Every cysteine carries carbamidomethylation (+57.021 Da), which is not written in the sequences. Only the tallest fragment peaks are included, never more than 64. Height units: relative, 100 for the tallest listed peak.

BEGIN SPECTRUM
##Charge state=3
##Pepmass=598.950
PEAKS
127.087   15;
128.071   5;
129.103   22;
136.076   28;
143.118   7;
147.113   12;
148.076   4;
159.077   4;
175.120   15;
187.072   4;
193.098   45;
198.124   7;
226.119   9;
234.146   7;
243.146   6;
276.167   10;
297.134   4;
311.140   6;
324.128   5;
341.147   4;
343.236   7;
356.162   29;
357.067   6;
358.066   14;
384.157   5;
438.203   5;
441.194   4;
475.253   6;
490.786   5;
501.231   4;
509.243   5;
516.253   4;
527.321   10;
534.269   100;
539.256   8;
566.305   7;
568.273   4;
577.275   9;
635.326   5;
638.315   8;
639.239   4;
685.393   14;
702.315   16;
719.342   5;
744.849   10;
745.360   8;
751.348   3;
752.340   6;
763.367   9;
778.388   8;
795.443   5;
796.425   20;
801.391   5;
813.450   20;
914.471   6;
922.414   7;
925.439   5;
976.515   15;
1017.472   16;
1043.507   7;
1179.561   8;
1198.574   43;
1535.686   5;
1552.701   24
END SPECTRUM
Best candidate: AK(carb)DAEGHELVYTGM(ox)SK
Posterior probability: 65%
Lower-ranked matches: (carb)-AKDAEGHELVYTGM(ox)SK (prob. 25%)
Precursor neutral mass: 1793.828 Da
Labelled peaks, assuming the first: 147.113 y1; 234.146 y2; 438.203 y4; 539.256 y5; 702.315 y6; 801.391 y7; 914.471 y8; 1043.507 y9; 719.342 y13++; 1552.701 y14; 243.146 b2; 752.340 b7; 441.194 b8++; 129.103 y1-H2O; 475.253 y5-CH4SO; 638.315 y6-CH4SO; 1535.686 y14-NH3; 226.119 b2-NH3; 341.147 b3-NH3; 324.128 internal EGH; 136.076 Imm-Y

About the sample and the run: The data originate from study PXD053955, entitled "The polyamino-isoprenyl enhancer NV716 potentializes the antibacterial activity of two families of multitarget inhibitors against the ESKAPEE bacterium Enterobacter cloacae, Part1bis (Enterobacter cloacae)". Species of origin: Enterobacter cloacae. The study tests whether the membrane-permeabilizing enhancer NV716 lets oxadiazolone (OX) and cyclipostin/cyclophostin (CyC) inhibitors act on Enterobacter cloacae. It identifies their protein targets by click-chemistry activity-based protein profiling. Cultures were treated with alkyne probes iBPyneOX or CyC32yne plus NV716, or DMSO plus NV716 as the control. Biotin-clicked proteins were enriched on streptavidin and compared by label-free quantification. Conditions of this sample: strain: ATCC 23355; material: cell lysate; extract: streptavidin enrichment of click-labelled proteins. Proteolysis was carried out with trypsin. Acquired on Q Exactive Plus. Where isotope peaks gave a fragment's charge, it was converted to its singly charged m/z.